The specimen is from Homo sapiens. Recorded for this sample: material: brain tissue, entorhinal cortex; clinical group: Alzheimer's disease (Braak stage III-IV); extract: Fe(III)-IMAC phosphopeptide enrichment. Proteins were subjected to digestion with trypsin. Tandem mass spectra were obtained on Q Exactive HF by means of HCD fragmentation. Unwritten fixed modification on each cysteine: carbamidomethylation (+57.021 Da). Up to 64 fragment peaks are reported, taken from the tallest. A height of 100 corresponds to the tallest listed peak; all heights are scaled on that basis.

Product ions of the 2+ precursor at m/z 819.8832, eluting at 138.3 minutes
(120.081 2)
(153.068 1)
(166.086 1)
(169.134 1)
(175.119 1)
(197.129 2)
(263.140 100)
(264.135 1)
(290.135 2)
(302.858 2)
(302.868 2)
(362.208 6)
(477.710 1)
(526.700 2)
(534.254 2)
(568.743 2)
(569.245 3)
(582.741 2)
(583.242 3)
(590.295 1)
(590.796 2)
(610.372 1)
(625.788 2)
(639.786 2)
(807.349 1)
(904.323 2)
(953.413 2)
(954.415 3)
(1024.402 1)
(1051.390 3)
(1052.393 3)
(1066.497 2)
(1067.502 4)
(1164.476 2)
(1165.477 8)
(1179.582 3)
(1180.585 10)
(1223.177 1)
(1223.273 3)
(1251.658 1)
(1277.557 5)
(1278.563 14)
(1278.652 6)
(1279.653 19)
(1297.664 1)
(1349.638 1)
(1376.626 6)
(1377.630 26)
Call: VNS(ph)EQEHFLIVPF
Chance of being right: 0.99
Close rivals: none close
PTMs: phosphorylation on S3
Formula: C73H108N17O24P
Error: +1.7 ppm
Explained intensity: 55%
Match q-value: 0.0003
Protein match: Alpha-adducin (ADD1, P35611)
Position in protein: 173-185
Taxon: Homo sapiens
Neutral mass: 1637.752 Da
Order not shown by the fragments: V1-H7
Fragment matches:
120.081  Imm-F
166.086  y1
169.134  internal VP-CO
197.129  internal VP
263.140  y2
362.208  y3
582.741  b9(2+)
583.242  b9(2+) iso1
590.295  b10-H3PO4(2+)
904.323  b7
953.413  b8-H3PO4
1051.390  b8
1066.497  b9-H3PO4
1164.476  b9
1179.582  b10-H3PO4
1277.557  b10
1278.652  b11-H3PO4
1376.626  b11